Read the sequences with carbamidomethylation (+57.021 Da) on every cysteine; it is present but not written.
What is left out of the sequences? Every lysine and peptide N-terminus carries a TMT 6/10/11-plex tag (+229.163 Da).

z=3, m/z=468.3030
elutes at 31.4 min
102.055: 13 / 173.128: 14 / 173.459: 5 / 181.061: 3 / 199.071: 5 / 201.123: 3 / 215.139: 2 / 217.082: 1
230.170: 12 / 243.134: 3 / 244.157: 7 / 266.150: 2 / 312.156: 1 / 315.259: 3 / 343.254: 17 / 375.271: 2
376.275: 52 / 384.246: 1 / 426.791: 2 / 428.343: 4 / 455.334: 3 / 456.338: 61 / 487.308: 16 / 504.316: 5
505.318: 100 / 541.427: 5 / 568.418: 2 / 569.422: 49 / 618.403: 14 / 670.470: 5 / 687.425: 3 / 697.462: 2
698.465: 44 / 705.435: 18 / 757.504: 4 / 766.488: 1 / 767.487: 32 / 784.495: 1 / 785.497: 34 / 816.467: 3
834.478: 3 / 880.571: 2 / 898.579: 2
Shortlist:
* LLIESLEK	0.99
Modifications: only the fixed ones | Chemical formula: C59[13C]8H117N11[15N]2O18 | Matched intensity: 94% | Bonds covered: 7 of 7 | Protein: TBC1 domain family member 15 (TBC1D15, Q8TC07) | Residues: 172-179 | Residues the ladder does not order: none
Ions assigned:
102.055: 13 = imm(E) / 173.128: 14 = int. SL-CO / 173.459: 5 = ? / 181.061: 3 = ? / 199.071: 5 = int. ES-H2O / 201.123: 3 = int. SL / 215.139: 2 = int. IE-CO / 217.082: 1 = int. ES
230.170: 12 = tag ion / 243.134: 3 = int. IE / 244.157: 7 = y_2-H2O++ / 266.150: 2 = ? / 312.156: 1 = ? / 315.259: 3 = a_1+ / 343.254: 17 = b_1+ / 375.271: 2 = ?
376.275: 52 = y_1+ / 384.246: 1 = ? / 426.791: 2 = ? / 428.343: 4 = a_2+ / 455.334: 3 = ? / 456.338: 61 = b_2+ / 487.308: 16 = y_2-H2O+ / 504.316: 5 = ?
505.318: 100 = y_2+ / 541.427: 5 = a_3+ / 568.418: 2 = ? / 569.422: 49 = b_3+ / 618.403: 14 = y_3+ / 670.470: 5 = a_4+ / 687.425: 3 = y_4-H2O+ / 697.462: 2 = ?
698.465: 44 = b_4+ / 705.435: 18 = y_4+ / 757.504: 4 = a_5+ / 766.488: 1 = ? / 767.487: 32 = b_5-H2O+ / 784.495: 1 = ? / 785.497: 34 = b_5+ / 816.467: 3 = y_5-H2O+
834.478: 3 = y_5+ / 880.571: 2 = b_6-H2O+ / 898.579: 2 = b_6+

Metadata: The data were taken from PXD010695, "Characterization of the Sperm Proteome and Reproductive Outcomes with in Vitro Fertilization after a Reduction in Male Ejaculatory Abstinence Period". The analysed material came from Homo sapiens. The study asks why semen from a short ejaculatory abstinence gives better sperm quality and IVF outcomes. Normal men gave a semen sample after 3–7 days of abstinence and a second one after 1–3 hours, and sperm proteomes and protein lysine modifications were compared between the two abstinence periods. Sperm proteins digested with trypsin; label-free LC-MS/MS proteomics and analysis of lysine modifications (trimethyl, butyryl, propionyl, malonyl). Sample conditions: material: sperm from semen; clinical group: normal. Peptides were produced with trypsin as the protease. Instrument = Orbitrap Fusion; fragmentation = HCD.